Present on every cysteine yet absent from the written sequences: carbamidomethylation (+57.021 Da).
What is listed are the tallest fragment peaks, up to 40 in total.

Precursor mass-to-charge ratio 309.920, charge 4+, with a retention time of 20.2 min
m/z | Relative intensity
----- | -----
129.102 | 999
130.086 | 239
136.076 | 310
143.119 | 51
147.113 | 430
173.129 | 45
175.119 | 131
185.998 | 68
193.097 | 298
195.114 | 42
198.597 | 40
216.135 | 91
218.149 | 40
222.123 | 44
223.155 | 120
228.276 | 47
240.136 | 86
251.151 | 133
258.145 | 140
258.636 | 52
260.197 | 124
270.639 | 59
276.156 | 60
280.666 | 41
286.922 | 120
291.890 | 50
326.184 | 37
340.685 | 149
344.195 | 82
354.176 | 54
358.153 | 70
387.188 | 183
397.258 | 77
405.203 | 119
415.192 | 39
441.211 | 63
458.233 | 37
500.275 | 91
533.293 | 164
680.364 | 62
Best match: SKQNVFKEEK [99%]
Mods: none; Molecular formula: C54H89N15O18; Bonds covered: 8 of 9; Measured neutral mass: 1235.651 Da
Identified fragments: 129.102 [y1-H2O], 130.086 [y1-NH3], 147.113 [y1], 216.135 [b2], 258.145 [y2-H2O], 258.636 [y4-NH3++], 270.639 [b5-NH3++], 276.156 [y2], 326.184 [b3-H2O], 340.685 [y5++], 344.195 [b3], 387.188 [y3-H2O], 405.203 [y3], 441.211 [b4-NH3], 458.233 [b4], 533.293 [y4], 680.364 [y5]

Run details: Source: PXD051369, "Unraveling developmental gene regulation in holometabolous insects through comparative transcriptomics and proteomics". The analysed material came from Bombyx mori. Recorded for this sample: material: whole animal; time: egg, freshly laid (white); stage: egg. Digestion was done with trypsin. Measured on Orbitrap Exploris 480 (HCD).